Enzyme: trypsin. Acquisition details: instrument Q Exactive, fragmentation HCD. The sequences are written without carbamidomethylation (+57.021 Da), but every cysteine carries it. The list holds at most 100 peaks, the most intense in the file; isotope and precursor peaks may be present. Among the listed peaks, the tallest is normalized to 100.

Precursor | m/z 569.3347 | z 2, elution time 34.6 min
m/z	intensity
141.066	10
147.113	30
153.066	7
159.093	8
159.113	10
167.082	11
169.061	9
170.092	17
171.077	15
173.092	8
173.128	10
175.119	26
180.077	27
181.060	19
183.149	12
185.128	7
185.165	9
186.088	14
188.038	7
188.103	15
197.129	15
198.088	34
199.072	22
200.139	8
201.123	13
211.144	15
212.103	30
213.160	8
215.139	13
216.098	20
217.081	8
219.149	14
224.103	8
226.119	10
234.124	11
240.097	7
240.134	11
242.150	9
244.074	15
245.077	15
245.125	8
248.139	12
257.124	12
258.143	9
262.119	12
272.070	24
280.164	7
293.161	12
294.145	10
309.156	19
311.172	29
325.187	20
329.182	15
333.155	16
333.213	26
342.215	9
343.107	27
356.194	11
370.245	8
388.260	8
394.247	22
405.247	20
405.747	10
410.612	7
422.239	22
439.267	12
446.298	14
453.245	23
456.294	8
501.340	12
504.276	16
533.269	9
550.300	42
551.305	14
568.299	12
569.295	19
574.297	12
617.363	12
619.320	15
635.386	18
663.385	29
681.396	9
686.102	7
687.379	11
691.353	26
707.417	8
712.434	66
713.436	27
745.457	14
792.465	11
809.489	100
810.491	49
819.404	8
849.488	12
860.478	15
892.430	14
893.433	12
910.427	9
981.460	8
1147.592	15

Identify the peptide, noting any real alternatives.
QSLPPNLQIK - 99%

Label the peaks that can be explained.
y1 +K at 147.113 | y3 +QI at 388.260 | y4 +L at 501.340 | y6 +PN at 712.434 | y7 +P at 809.489 | y7++ at 405.247 | b2 +QS at 216.098 | b3 +L at 329.182 | y3-H2O at 370.245 | y7-NH3 at 792.465 | b2-H2O at 198.088 | b2-NH3 at 199.072 | b3-H2O at 311.172 | b6-H2O at 619.320 | a2 at 188.103 | internal PPN at 309.156 | internal PNL at 325.187 | internal NLQ at 356.194 | internal LPPN at 422.239 | internal PNLQ at 453.245 | internal PPNLQ at 550.300 | internal PPNLQI at 663.385 | y7++ iso1 at 405.747 | internal PPNLQ iso1 at 551.305 | y6 iso1 at 713.436 | y7 iso1 at 810.491

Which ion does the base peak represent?
Ion y7 is the peak at m/z 809.489: the last 7 residues (PPNLQIK), charge 1+.

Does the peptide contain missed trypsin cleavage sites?
There are none.